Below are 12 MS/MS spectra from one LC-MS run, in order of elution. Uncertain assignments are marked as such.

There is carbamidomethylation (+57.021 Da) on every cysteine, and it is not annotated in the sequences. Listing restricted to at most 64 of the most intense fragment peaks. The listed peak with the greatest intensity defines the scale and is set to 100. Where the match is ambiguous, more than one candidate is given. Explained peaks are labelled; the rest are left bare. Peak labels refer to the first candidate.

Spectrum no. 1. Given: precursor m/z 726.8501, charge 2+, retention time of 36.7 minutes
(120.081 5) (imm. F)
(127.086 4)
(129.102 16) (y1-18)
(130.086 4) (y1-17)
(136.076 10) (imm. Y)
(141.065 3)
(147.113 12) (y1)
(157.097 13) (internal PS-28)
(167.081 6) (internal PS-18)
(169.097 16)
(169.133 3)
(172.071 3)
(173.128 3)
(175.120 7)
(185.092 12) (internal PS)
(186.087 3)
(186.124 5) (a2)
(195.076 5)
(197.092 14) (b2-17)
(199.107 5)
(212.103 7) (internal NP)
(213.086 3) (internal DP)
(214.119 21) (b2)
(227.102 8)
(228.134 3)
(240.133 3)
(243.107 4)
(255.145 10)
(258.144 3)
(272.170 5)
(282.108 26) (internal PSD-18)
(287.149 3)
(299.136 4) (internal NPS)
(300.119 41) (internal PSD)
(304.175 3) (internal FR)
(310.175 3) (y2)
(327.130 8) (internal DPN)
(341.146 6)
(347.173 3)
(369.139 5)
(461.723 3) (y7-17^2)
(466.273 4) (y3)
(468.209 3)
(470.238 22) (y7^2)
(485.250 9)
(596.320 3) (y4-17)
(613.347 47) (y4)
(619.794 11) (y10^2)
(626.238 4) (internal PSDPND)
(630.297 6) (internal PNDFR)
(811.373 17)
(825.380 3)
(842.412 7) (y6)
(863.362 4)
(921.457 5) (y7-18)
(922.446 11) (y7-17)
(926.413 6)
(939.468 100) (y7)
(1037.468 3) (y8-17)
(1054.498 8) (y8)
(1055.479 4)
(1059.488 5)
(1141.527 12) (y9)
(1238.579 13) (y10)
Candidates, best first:
#1 VNPSDPNDFRYK at M+1 [99%]
Matched intensity: 75%
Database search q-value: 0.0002
Taxon: Treponema denticola
Measured neutral mass: 1451.686 Da (M+1 peak)

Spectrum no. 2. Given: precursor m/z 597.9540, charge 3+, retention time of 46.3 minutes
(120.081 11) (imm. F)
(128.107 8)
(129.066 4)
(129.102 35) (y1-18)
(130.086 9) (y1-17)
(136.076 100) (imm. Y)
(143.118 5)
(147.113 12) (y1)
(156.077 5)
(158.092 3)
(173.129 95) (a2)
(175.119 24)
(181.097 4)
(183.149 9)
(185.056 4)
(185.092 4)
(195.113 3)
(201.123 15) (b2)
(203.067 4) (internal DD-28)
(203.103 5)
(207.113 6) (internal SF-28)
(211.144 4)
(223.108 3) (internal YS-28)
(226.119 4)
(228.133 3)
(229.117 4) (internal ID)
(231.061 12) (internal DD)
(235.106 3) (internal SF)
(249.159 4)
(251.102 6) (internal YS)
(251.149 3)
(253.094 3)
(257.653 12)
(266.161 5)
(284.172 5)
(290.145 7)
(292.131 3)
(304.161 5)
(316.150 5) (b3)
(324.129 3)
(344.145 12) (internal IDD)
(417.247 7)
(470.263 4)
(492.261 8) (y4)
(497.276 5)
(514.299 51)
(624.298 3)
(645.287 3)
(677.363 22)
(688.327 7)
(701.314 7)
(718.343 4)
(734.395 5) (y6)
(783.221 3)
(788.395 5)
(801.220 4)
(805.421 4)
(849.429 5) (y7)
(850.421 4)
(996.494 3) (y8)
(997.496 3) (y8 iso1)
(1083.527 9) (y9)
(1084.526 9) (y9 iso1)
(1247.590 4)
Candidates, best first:
#1 SIDDLYSFDNKGCKK at M+2 [98%]
Matched intensity: 57%
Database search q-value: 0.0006
Taxon: Treponema denticola
Measured neutral mass: 1790.840 Da (M+2 peak)

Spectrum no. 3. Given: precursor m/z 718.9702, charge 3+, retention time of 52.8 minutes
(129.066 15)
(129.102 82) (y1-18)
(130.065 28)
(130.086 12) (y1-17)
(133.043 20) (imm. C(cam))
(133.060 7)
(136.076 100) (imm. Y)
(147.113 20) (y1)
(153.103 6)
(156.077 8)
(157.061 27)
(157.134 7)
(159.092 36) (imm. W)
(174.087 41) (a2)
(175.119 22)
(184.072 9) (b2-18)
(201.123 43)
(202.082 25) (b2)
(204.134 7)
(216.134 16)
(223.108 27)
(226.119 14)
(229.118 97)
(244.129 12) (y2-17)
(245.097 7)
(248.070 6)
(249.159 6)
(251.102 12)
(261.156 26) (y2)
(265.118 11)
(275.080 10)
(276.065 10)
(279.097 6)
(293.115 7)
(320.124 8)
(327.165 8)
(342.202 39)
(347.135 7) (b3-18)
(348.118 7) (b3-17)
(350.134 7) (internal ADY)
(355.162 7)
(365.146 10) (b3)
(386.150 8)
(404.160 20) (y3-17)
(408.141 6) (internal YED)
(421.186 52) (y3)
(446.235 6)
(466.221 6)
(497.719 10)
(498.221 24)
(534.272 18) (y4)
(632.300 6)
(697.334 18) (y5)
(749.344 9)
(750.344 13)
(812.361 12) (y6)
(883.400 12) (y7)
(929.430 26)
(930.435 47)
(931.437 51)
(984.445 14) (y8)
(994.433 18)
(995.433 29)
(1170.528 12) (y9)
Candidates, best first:
#1 NSYEDCSKWTADYICNK at M+1 [99%]
Matched intensity: 45%
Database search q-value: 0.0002
Taxon: Treponema denticola
Measured neutral mass: 2153.889 Da (M+1 peak)

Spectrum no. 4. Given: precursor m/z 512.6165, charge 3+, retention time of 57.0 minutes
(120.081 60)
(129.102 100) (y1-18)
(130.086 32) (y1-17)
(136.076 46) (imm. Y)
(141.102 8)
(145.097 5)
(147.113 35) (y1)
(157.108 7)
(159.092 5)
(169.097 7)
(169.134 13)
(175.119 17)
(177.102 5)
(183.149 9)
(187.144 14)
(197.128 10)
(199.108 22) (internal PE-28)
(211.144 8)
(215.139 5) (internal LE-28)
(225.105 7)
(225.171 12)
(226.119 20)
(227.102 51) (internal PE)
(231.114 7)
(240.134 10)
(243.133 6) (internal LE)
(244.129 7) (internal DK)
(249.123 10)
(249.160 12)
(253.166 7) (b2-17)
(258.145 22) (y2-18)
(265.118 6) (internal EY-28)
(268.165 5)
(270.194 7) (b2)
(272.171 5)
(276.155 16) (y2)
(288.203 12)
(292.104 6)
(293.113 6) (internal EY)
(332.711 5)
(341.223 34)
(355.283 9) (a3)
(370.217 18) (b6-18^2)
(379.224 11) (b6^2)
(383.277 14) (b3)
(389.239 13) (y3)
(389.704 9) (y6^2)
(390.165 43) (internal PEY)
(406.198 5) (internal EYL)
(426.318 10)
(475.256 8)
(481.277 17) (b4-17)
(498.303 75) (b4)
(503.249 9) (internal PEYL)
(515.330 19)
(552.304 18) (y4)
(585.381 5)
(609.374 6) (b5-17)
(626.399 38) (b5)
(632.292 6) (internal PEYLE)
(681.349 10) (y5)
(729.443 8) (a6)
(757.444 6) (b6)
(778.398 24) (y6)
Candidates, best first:
#1 RLLDKMPEYLEK at M+1 [99%]
Matched intensity: 67%
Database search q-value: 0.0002
Taxon: Treponema denticola
Measured neutral mass: 1534.828 Da (M+1 peak)

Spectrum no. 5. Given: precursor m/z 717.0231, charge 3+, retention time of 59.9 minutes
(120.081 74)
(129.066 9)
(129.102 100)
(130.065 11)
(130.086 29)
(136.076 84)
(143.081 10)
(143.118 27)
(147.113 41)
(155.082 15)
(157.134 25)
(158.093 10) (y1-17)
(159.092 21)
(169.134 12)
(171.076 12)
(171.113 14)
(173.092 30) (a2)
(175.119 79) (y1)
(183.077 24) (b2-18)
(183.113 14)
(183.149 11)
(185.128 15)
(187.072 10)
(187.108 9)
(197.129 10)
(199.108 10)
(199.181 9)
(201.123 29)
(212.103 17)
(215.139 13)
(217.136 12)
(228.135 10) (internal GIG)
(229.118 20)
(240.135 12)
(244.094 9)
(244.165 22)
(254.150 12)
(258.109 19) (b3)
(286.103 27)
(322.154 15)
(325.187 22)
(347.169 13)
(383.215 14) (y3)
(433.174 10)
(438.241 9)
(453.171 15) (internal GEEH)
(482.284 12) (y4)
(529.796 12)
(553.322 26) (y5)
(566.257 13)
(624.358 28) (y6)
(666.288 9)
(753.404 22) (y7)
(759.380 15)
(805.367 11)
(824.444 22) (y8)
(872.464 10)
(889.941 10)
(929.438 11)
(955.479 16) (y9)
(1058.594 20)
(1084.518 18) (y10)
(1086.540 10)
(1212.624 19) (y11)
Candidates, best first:
#1 EAGIGEEHLKEMAEAAVAHR at M+1 [99%]
Matched intensity: 28%
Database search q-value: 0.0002
Taxon: Treponema denticola
Measured neutral mass: 2148.047 Da (M+1 peak)

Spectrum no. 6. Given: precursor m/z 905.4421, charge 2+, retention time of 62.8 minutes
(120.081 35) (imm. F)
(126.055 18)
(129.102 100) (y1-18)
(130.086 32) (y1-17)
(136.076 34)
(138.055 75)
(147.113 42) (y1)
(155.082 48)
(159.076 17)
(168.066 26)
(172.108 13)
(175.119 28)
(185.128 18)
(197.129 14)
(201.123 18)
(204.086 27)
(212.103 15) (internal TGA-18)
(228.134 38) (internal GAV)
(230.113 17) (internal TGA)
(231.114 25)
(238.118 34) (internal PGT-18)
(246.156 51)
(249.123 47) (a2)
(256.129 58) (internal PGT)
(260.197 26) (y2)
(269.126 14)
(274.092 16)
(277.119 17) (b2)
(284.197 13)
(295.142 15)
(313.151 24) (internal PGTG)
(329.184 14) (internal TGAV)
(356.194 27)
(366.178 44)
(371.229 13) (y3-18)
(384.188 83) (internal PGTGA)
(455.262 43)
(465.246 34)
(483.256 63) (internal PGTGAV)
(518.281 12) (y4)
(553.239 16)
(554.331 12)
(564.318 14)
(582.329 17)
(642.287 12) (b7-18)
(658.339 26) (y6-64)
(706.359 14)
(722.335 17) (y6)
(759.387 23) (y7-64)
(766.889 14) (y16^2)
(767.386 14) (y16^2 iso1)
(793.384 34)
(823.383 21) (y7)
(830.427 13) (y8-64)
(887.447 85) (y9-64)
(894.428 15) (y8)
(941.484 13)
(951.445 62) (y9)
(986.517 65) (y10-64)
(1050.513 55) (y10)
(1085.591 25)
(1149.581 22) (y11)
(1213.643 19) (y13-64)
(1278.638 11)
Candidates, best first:
#1 EFPGTGAVVGATGM(+15.99)EELK at M+1 [99%]
Matched intensity: 60%
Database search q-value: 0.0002
Taxon: Treponema denticola
Measured neutral mass: 1808.870 Da (M+1 peak)

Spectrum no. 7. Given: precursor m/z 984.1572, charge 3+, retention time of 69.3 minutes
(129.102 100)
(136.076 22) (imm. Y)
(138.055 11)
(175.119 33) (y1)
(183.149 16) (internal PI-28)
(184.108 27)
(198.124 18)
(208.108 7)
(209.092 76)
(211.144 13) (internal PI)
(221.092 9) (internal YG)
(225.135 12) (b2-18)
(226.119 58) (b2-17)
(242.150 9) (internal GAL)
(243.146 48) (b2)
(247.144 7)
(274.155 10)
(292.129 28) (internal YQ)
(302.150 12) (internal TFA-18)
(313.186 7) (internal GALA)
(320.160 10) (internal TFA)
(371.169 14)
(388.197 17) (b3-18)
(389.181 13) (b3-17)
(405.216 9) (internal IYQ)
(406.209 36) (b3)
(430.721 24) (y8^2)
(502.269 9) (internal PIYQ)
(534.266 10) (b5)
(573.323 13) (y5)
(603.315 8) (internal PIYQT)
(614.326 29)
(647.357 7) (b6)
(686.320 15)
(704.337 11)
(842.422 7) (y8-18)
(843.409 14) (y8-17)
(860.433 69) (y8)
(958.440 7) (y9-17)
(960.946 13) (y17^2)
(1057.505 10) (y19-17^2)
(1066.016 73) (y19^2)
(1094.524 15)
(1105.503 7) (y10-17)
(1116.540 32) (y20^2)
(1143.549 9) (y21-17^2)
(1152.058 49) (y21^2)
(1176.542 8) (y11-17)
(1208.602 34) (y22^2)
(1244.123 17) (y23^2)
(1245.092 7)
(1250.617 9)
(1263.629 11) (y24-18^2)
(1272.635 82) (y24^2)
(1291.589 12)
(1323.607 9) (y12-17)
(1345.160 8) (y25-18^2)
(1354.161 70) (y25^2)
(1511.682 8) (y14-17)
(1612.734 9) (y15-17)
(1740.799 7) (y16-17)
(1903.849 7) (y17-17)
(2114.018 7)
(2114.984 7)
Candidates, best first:
#1 NKYGALATPIYQTSTFAFDSAEQGGRR at M+1 [90%]
Matched intensity: 72%
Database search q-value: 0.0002
Taxon: Treponema denticola
Measured neutral mass: 2949.450 Da (M+1 peak)

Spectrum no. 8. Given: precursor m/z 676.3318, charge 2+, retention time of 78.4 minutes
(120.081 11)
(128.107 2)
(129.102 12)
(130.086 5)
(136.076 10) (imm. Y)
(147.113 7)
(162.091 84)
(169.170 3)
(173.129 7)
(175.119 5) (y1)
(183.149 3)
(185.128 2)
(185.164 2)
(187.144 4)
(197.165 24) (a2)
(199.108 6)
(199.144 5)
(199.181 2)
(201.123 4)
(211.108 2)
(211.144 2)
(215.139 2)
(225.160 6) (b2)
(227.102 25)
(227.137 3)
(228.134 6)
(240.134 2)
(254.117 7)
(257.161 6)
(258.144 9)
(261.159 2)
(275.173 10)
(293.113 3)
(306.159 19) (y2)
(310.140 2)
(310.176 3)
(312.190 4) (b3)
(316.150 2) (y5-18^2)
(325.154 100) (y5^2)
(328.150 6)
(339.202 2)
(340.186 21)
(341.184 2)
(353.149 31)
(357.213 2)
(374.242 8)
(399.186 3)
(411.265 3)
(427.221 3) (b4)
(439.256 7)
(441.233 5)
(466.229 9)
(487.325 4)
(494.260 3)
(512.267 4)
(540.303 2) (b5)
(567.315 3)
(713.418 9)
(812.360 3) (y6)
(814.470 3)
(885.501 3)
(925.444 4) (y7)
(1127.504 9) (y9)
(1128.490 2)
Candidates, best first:
#1 (+26.02)-VVSDLYEVDMR [90%]
Matched intensity: 34%
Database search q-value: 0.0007
Taxon: Treponema denticola
Measured neutral mass: 1350.649 Da

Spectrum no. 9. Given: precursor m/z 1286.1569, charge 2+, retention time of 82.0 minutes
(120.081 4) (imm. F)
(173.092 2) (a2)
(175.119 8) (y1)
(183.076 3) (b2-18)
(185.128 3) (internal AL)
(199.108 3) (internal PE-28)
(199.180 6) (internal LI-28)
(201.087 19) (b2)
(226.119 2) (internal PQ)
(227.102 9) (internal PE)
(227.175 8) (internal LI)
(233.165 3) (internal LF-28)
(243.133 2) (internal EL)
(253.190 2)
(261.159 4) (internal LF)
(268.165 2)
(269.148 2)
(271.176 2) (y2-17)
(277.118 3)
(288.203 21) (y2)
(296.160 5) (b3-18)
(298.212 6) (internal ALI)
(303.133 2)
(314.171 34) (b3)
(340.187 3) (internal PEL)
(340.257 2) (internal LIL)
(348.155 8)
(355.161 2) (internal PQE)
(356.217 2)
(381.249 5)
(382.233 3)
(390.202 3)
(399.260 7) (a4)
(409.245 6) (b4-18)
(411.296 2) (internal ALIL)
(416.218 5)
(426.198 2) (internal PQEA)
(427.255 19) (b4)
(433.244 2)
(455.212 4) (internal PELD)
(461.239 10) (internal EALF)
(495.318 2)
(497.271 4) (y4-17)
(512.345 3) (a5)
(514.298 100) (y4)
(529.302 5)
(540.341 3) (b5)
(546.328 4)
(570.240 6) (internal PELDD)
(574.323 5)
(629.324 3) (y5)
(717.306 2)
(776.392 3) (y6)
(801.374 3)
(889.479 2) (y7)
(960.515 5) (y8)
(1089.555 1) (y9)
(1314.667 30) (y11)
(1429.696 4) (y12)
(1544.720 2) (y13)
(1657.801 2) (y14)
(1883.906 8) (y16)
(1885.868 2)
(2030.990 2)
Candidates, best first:
#1 EALILFPELDDPQEALFDPEIR at M+1 [99%]
Matched intensity: 86%
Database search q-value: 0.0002
Taxon: Treponema denticola
Measured neutral mass: 2570.299 Da (M+1 peak)

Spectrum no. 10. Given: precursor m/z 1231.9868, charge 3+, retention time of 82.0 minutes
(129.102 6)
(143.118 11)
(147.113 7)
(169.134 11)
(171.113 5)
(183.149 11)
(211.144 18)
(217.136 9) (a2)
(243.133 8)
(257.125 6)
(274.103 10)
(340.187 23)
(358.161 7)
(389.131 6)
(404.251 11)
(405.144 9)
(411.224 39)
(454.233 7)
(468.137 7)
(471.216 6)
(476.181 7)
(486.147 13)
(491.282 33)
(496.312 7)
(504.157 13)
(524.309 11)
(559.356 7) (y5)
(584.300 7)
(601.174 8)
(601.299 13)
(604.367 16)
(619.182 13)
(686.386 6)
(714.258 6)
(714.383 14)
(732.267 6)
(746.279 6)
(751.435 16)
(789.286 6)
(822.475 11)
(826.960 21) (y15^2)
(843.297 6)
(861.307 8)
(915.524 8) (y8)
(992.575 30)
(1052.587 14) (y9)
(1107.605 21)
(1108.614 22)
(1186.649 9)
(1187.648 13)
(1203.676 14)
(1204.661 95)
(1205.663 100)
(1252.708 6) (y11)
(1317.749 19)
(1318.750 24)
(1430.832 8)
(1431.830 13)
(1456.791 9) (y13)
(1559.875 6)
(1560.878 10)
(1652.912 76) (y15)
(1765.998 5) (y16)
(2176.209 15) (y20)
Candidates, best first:
#1 IMSGEMATLDVANALPLEAIPVGFTVHNIELTIGR at M+1 [60%]
Measured neutral mass: 3692.939 Da (M+1 peak)

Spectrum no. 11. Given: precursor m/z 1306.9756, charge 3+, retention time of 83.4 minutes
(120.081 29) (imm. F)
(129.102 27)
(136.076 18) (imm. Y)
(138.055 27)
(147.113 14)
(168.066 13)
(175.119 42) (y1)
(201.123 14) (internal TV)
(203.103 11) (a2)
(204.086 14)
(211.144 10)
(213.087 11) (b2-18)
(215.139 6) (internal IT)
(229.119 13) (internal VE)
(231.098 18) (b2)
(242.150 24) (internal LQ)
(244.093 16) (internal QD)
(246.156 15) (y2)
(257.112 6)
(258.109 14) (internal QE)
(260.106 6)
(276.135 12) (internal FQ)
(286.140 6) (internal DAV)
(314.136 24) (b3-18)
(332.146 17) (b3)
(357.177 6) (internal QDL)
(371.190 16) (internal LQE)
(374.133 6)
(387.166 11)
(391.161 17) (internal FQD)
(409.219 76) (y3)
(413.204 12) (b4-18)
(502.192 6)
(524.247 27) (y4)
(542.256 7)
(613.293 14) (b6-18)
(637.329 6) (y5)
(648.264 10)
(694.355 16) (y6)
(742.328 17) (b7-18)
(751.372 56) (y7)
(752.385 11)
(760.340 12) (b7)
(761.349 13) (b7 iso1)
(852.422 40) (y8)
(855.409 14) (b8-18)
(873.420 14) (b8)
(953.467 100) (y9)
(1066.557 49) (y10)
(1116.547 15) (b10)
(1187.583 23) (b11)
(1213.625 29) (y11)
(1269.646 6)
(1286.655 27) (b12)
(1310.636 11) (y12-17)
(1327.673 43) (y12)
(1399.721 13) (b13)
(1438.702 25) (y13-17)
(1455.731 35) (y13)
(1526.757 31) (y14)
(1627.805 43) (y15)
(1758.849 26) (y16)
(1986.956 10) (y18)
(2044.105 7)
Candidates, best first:
#1 TETVEAELKDAVLQEFQDLMTAQNFITTGGIDYAR at M+1 [95%]
Matched intensity: 86%
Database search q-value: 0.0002
Taxon: Treponema denticola
Measured neutral mass: 3917.905 Da (M+1 peak)

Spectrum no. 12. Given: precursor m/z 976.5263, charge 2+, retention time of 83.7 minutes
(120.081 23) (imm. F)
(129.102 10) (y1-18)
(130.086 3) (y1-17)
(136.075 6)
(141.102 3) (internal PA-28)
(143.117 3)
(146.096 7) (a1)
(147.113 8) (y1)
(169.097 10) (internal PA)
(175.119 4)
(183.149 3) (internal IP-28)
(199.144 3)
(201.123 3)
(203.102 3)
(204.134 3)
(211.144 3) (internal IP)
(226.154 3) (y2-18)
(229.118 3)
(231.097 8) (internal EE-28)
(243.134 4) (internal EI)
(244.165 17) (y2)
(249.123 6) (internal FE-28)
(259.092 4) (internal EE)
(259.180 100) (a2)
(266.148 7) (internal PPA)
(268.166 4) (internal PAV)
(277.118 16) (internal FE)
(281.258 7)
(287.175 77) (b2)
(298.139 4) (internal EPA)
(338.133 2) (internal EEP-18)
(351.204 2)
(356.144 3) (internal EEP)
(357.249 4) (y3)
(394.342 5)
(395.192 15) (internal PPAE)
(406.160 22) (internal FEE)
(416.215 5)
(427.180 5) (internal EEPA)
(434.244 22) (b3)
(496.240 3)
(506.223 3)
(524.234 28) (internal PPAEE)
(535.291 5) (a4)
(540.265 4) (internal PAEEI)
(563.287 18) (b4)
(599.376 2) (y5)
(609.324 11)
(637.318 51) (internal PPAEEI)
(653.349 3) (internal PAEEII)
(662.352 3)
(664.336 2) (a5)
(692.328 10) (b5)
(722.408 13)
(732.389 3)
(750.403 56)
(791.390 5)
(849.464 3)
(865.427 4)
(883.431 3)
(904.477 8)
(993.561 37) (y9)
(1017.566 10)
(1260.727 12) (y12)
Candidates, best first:
#1 (+26.02)-FLFEEPAVPPAEEIIPK [90%]
Matched intensity: 77%
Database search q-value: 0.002
Taxon: Treponema denticola
Measured neutral mass: 1951.038 Da

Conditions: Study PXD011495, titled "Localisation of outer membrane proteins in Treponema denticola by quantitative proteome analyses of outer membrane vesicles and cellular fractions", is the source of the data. The biological material was derived from Treponema denticola ATCC 35405. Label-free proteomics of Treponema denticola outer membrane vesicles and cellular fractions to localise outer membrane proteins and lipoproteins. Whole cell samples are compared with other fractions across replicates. Sample conditions: strain: ATCC 35405. Enzyme used for proteolysis: trypsin. MS instrument: Q Exactive.